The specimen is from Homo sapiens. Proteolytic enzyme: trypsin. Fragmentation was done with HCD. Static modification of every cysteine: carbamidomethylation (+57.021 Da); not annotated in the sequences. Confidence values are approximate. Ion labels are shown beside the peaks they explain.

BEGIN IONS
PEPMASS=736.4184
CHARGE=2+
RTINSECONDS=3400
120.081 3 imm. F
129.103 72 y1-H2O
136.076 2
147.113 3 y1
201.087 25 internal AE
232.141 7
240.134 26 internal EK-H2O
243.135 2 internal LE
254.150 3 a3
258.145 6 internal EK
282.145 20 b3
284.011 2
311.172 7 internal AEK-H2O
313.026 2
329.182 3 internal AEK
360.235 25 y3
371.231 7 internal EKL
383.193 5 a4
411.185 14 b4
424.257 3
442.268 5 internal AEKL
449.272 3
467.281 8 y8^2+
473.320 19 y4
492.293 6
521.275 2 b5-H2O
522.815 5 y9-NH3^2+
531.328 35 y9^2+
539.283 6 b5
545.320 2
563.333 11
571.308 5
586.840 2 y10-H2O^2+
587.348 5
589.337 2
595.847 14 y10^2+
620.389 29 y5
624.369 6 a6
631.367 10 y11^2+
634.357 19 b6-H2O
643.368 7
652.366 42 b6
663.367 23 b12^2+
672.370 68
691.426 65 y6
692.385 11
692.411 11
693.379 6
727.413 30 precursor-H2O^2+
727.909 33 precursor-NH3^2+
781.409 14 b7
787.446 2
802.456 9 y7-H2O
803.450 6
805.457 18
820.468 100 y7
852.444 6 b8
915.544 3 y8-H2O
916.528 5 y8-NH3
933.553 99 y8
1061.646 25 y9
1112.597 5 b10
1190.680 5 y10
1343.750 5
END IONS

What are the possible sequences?
[-17.0265]-QVAEKLEAFLGRK, 0.99

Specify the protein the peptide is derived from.
Sentrin-specific protease 8 (SENP8, Q96LD8), residues 131 to 143.

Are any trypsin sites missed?
Count: 2. Location: after K5 and R12.